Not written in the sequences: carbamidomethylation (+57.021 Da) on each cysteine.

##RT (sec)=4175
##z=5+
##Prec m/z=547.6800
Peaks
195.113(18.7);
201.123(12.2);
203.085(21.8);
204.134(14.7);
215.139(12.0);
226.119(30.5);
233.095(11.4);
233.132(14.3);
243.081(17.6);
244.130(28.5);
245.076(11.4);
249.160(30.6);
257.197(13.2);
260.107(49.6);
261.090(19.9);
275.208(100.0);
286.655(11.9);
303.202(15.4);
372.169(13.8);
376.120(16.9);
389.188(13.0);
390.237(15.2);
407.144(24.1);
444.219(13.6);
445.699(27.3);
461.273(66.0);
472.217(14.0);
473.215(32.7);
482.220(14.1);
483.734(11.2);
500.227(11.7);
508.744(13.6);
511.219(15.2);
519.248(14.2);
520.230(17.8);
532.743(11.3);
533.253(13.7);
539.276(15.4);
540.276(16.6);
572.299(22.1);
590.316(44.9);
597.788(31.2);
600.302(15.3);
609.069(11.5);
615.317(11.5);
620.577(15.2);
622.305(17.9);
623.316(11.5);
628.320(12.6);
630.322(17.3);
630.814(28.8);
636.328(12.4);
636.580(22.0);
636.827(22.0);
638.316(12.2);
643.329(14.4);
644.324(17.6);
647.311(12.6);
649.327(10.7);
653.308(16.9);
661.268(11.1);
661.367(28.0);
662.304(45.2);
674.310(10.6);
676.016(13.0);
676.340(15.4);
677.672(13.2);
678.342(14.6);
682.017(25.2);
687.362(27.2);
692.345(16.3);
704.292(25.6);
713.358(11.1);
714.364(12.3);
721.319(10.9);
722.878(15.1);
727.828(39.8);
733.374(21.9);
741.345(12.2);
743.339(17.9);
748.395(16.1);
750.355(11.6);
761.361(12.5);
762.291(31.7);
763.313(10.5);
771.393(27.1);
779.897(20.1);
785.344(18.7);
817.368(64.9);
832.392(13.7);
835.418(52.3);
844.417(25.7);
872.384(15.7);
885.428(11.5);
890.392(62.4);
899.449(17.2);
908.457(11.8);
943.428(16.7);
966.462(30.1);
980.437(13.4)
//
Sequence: (+43.01)-M(+15.99)QMLKLDKENAIDRAEQAEADKK, 35%; alternatively (+43.01)-M(+15.99)QMLKLDKENALDRAEQAEADKK, 35%; alternatively (+43.01)-MQM(+15.99)LKLDKENAIDRAEQAEADKK, 15%
Measured neutral mass: 2733.364 Da
Peaks accounted for under the best match:
257.197,y2-18
275.208,y2
286.655,y5-18^2
390.237,y3
461.273,y4
472.217,internal-DRAE
590.316,y5
622.305,y11-17^2
630.814,y11^2
644.324,y17^3
649.327,b16^3
682.017,y18^3
687.362,y12^2
714.364,y13-17^2
722.878,y13^2
779.897,y14^2
835.418,y15-18^2
844.417,y15^2

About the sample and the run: The specimen is from Homo sapiens. Experimental condition: material: saphenous vein tissue; clinical group: normal saphenous vein; extract: 4 M guanidine hydrochloride extract. Proteolysis: trypsin. Fragmentation used: HCD.